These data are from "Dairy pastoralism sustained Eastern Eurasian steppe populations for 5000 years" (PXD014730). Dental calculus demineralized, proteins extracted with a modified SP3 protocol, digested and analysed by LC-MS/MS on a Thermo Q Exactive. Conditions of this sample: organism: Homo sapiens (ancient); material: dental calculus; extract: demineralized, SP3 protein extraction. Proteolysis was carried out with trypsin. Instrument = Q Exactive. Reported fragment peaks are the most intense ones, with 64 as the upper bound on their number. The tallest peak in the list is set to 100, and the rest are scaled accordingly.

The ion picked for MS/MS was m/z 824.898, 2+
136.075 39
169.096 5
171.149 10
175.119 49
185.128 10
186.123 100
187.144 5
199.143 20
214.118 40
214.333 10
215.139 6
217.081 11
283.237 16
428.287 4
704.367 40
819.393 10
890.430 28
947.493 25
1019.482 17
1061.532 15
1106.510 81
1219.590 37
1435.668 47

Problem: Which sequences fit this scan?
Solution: NVSELSEADWETLR (prob. 99%)

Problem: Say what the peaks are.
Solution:
* 175.12 = y1
* 186.12 = a2
* 187.14 = internal TL-CO
* 214.12 = b2
* 215.14 = internal TL
* 217.08 = internal SE
* 704.37 = y5
* 819.39 = y6
* 890.43 = y7
* 1019.48 = y8
* 1106.51 = y9
* 1219.59 = y10
* 1435.67 = y12

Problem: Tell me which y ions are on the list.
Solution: y1, y5, y6, y7, y8, y9, y10 and y12.

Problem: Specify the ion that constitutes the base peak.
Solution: Assignment for m/z 186.123: a2, i.e. the first 2 residues (NV), charge 1+, minus CO.